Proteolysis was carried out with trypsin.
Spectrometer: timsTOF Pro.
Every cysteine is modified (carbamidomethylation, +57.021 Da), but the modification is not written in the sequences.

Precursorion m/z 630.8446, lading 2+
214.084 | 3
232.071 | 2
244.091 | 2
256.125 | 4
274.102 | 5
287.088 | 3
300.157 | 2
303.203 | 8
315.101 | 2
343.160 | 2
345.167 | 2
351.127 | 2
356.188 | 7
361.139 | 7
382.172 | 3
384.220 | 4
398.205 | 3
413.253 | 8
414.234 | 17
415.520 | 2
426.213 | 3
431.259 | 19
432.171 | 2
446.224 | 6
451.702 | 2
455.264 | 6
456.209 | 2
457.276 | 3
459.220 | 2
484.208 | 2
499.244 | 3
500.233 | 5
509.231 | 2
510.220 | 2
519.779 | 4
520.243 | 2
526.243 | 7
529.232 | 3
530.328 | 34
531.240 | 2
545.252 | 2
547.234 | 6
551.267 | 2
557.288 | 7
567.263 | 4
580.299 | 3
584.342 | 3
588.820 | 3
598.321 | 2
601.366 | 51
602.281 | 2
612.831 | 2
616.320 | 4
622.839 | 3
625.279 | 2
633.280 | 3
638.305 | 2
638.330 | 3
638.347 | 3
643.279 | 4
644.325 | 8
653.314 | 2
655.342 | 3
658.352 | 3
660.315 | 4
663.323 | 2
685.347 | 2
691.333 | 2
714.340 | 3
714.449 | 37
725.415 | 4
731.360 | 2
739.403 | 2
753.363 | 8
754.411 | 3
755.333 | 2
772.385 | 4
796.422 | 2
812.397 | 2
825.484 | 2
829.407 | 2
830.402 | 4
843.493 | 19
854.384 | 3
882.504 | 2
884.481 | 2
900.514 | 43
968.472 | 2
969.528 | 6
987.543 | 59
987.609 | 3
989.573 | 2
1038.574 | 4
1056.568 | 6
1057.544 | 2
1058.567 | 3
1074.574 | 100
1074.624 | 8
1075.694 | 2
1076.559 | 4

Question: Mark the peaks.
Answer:
- 303.203: y3+ +GVK
- 431.259: y4+ +Q
- 530.328: y5+ +V
- 601.366: y6+ +A
- 714.449: y7+ +I
- 843.493: y8+ +E
- 900.514: y9+ +G
- 987.543: y10+ +S
- 1074.574: y11+ +S
- 547.234: b6+
- 660.315: b7+ +I
- 731.360: b8+ +A
- 413.253: y4-H2O+
- 414.234: y4-NH3+
- 584.342: y6-NH3+
- 825.484: y8-H2O+
- 882.504: y9-H2O+
- 969.528: y10-H2O+
- 1056.568: y11-H2O+
- 1057.544: y11-NH3+
- 256.125: b3-H2O+
- 343.160: b4-H2O+
- 274.102: int(SGE)
- 300.157: int(GEI)

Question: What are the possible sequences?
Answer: SVSSGEIAVQGVK - 0.99